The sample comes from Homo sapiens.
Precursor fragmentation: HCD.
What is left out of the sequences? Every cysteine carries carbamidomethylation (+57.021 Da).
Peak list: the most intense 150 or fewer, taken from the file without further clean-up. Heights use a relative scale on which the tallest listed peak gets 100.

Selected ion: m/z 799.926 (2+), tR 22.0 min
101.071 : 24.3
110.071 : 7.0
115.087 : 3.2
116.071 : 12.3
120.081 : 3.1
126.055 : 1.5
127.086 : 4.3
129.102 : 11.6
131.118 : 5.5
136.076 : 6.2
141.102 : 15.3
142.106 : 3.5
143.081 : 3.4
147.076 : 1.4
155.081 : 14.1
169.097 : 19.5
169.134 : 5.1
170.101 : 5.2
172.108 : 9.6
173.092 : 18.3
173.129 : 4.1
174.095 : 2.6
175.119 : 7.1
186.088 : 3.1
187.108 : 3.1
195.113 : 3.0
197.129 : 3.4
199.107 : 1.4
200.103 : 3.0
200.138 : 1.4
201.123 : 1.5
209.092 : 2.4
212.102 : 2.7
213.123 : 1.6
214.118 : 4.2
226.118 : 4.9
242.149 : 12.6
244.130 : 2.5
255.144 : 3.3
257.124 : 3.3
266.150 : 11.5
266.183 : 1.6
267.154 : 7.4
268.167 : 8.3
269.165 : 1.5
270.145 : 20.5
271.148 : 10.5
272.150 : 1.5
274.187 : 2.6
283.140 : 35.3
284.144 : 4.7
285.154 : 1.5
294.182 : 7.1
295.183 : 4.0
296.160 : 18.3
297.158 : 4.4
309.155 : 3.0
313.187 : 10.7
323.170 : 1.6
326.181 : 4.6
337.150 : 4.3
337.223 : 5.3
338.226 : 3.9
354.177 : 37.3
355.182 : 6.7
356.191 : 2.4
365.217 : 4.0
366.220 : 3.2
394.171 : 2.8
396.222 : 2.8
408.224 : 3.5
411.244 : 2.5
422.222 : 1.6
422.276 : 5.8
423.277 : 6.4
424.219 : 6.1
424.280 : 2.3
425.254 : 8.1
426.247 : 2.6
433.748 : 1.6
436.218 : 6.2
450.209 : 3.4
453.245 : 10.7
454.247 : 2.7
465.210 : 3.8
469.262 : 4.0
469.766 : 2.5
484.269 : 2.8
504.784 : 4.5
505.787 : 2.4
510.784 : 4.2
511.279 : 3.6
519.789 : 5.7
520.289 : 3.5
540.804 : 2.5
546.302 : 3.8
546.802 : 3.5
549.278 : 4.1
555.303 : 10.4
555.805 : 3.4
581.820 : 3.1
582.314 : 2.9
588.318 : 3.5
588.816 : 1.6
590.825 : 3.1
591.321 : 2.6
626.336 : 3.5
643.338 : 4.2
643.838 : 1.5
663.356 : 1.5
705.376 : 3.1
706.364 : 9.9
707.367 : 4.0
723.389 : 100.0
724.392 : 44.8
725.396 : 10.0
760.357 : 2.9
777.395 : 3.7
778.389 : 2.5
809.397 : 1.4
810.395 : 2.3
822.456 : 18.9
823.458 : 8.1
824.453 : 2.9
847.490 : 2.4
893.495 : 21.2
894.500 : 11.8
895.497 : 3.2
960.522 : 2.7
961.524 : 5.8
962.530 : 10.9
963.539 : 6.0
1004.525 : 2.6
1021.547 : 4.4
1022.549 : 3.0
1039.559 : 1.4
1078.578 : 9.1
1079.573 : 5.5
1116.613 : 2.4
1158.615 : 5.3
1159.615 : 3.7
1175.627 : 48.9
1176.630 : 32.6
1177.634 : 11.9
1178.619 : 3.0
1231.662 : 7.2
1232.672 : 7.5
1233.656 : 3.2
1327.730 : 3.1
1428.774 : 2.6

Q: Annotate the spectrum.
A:
y_1: 175.119
y_2: 274.187
y_3: 411.244
y_5: 555.303
y_6: 626.336
y_7: 723.389
y_8: 822.456
y_9: 893.495
y_10: 1021.547
y_10(2+): 511.279
y_11: 1078.578
y_12: 1175.627
y_12(2+): 588.318
b_3: 296.160
b_4: 424.219
b_8: 777.395
y_7-H2O: 705.376
y_10-NH3: 1004.525
y_13-H2O(2+): 643.338
b_8-NH3: 760.357
a_2: 155.081
a_3: 268.167
a_4: 396.222
internal PAG: 226.118
internal GQA: 257.124
internal QPG: 283.140
internal ALQ: 313.187
internal PGQA: 354.177
internal GQAV: 356.191
internal PAGSH: 450.209
internal PGQAV: 453.245
internal PAGSHV: 549.278
Imm-Q: 101.071
Imm-H: 110.071
internal QPG 13C: 284.144
internal PGQA 13C: 355.182
internal PGQAV 13C: 454.247
y_12(2+) 13C: 588.816
y_13-H2O(2+) 13C: 643.838
y_7 13C: 724.392
y_7 13C2: 725.396
y_8 13C: 823.458
y_9 13C: 894.500
y_9 13C2: 895.497
y_10 13C: 1022.549
y_11 13C: 1079.573
y_12 13C: 1176.630
y_12 13C2: 1177.634

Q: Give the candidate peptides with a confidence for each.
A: [-17.0265]-QALQPGQAVPAGSHVR, very strong

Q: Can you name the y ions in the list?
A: y1, y2, y3, y5, y6, y7, y8, y9, y10, y11 and y12.

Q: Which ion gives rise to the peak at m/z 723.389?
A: Ion: y_7. m/z: 723.389. Corresponds to the last 7 residues (PAGSHVR), charge 1+.

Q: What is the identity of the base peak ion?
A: Identity of m/z 723.389: y_7 - the last 7 residues (PAGSHVR), charge 1+.

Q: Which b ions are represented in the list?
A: b3, b4 and b8.